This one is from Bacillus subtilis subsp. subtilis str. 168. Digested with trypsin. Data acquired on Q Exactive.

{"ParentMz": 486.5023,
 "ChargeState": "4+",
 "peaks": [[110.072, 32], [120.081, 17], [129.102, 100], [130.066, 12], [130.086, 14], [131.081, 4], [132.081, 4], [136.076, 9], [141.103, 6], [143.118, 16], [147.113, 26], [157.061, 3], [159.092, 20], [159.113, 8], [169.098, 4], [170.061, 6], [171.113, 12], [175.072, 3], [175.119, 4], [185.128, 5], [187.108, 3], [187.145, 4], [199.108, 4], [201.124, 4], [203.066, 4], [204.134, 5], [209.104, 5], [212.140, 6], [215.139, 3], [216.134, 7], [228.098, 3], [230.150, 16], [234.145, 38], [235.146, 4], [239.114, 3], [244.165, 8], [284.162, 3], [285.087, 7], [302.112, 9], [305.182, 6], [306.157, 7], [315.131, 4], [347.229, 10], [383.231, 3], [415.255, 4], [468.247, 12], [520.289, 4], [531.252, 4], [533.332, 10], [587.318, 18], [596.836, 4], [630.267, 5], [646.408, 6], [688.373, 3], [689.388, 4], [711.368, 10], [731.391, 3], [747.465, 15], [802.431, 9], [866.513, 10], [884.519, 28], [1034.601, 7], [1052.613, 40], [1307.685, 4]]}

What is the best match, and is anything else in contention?
  TKWDSDGTPAHTLSVISK, 0.99

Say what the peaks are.
y1 +K 147.113, y2 +S 234.145, y3 +I 347.229, y5 +SV 533.332, y6 +L 646.408, y7 +T 747.465, y8 +H 884.519, y10 +PA 1052.613, b2 +TK 230.150, b4 +WD 531.252, y1-H2O 129.102, y1-NH3 130.086, y2-H2O 216.134, y4-NH3++ 215.139, y8-H2O 866.513, y10-H2O 1034.601, y12-H2O++ 596.836, y13-H2O 1307.685, b2-H2O 212.140, PA-CO internal 141.103, SV-CO internal 159.113, PA internal 169.098, TP-CO internal 171.113, DS-CO internal 175.072, SV internal 187.108, TP internal 199.108, LS internal 201.124, DS internal 203.066, AH internal 209.104, HT internal 239.114, WD internal 302.112, PAH internal 306.157, PAHTL internal 520.289, imm H 110.072, imm W 159.092

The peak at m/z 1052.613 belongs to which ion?
For m/z 1052.613, the assignment is y10: the last 10 residues (PAHTLSVISK), charge 1+.

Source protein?
Thymidylate synthase 1 (thyA1, P0CI79), residues 29 to 46.